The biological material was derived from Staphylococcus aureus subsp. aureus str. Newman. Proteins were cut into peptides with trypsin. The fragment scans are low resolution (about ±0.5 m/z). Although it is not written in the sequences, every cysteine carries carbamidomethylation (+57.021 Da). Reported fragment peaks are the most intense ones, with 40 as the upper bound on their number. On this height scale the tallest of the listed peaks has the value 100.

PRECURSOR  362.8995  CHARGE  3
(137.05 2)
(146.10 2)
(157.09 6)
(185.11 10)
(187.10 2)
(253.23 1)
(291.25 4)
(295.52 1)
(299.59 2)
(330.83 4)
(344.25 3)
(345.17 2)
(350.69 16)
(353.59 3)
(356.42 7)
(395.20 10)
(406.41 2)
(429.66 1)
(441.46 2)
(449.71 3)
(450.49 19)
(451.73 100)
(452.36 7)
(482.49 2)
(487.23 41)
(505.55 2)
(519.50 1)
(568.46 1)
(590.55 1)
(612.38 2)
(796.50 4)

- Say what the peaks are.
  291.25 (y2); 406.41 (y3); 395.20 (y7++); 451.73 (y8++); 487.23 (y9++); 185.11 (b2); 568.46 (b6); 796.50 (b8); 350.69 (y6-H2O++); 157.09 (a2)

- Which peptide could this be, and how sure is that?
  LAIAQAIDK(+8.01)K(+8.01)
Reliability: 0.99

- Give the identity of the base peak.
  m/z 451.73 is labelled y8++, which refers to the last 8 residues (IAQAIDKK), charge 2+.